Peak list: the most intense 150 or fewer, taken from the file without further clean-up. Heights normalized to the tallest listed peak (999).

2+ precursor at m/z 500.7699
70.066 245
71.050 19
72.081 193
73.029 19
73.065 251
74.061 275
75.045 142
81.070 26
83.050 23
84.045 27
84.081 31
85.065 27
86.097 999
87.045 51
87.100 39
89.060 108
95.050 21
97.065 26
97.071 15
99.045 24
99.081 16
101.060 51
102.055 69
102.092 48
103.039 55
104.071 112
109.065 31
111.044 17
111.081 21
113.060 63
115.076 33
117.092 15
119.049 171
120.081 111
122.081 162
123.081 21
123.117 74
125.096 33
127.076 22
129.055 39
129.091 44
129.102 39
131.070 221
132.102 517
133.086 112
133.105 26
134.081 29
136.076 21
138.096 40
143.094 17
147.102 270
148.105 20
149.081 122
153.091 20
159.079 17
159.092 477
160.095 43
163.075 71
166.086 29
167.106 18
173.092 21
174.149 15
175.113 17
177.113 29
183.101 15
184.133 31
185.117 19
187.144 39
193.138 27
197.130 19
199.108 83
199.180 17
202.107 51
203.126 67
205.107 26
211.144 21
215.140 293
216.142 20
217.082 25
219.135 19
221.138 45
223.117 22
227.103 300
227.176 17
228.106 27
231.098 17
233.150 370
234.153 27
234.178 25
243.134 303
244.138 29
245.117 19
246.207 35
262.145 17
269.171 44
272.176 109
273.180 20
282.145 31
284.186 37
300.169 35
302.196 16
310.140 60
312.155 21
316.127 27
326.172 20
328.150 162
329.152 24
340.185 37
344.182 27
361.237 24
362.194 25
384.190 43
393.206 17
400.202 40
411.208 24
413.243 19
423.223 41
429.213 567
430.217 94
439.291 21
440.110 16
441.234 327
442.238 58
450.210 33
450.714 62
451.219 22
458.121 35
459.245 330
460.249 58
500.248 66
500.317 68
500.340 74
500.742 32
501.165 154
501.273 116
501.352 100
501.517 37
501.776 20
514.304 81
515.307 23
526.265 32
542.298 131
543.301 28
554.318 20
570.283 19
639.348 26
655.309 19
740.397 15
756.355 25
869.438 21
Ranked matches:
1) LEWIPETL - 0.99
PTMs: none; Elemental formula: C48H73N9O14; Calculated monoisotopic mass: 999.5277 Da; Mass error: -2.4 ppm; Intensity explained: 56%; Backbone bonds with an ion: 6 of 7; Organism: Homo sapiens; Observed mass: 999.525 Da; Residues the ladder does not order: L1-E2
What each peak is:
- 70.066: imm(P)
- 74.061: imm(T)
- 84.045: imm(E-H2O)
- 86.097: imm(L/I)
- 87.100: imm(L/I) M+1
- 102.055: imm(E)
- 132.102: y1
- 133.105: y1 M+1
- 159.092: imm(W)
- 160.095: imm(W) M+1
- 199.108: internal-PE-CO
- 211.144: internal-IP
- 215.140: a2
- 216.142: a2 M+1
- 227.103: internal-PE
- 228.106: internal-PE M+1
- 231.098: internal-ET
- 233.150: y2
- 234.153: y2 M+1
- 243.134: b2
- 244.138: b2 M+1
- 272.176: internal-WI-CO
- 273.180: internal-WI-CO M+1
- 300.169: internal-WI
- 310.140: internal-PET-H2O
- 316.127: internal-EW
- 328.150: internal-PET
- 329.152: internal-PET M+1
- 340.185: internal-IPE
- 344.182: y3-H2O
- 362.194: y3
- 429.213: b3
- 430.217: b3 M+1
- 441.234: y4-H2O
- 442.238: y4-H2O M+1
- 459.245: y4
- 460.249: y4 M+1
- 514.304: a4
- 515.307: a4 M+1
- 526.265: internal-EWIP
- 542.298: b4
- 543.301: b4 M+1
- 554.318: y5-H2O
- 639.348: b5
- 740.397: y6-H2O
- 869.438: b7

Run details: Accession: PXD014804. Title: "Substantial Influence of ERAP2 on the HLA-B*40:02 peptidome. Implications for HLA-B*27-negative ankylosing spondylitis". Taxonomy: Homo sapiens. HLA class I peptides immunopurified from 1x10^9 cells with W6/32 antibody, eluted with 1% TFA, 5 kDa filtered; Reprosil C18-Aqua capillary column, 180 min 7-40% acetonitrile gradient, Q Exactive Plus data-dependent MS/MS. No protease was added before measurement. Fragmentation used: HCD.